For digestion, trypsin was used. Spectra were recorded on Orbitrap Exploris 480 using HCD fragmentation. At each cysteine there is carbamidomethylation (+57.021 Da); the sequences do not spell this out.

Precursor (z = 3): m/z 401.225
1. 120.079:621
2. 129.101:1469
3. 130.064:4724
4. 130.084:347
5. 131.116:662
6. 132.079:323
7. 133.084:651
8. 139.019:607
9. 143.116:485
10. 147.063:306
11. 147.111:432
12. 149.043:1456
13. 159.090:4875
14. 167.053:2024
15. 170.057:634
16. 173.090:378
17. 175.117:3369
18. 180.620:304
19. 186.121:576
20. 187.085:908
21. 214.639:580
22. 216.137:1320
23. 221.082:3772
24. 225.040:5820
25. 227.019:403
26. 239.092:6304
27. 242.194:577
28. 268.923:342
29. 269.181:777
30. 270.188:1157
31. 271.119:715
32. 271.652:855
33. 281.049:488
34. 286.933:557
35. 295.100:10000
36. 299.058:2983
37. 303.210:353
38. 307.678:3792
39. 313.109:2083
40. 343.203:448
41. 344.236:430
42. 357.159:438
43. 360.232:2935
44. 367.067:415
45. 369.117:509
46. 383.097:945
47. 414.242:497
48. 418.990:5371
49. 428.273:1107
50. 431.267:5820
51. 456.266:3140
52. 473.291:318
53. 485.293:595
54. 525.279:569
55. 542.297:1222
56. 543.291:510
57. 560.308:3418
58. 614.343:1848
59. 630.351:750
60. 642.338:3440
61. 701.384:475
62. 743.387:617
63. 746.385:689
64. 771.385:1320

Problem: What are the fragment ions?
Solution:
y1	175.12
y2	303.21
y3	360.23
y3^2	180.62
y4	431.27
y4^2	216.14
y5	560.31
y6	746.39
b2	270.19
b3	456.27
b4	642.34
b5	771.39
y3-NH3	343.20
y4-NH3	414.24
y5-H2O	542.30
y5-H2O^2	271.65
a2	242.19
a3	428.27
a5	743.39
immonium W	159.09

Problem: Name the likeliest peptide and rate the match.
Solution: RIWWEAGKR
ID confidence: 0.99

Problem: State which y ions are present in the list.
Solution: y1, y2, y3, y4, y5 and y6.

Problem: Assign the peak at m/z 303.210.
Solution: The signal at m/z 303.210 is annotated y2: the last 2 residues (KR), charge 1+.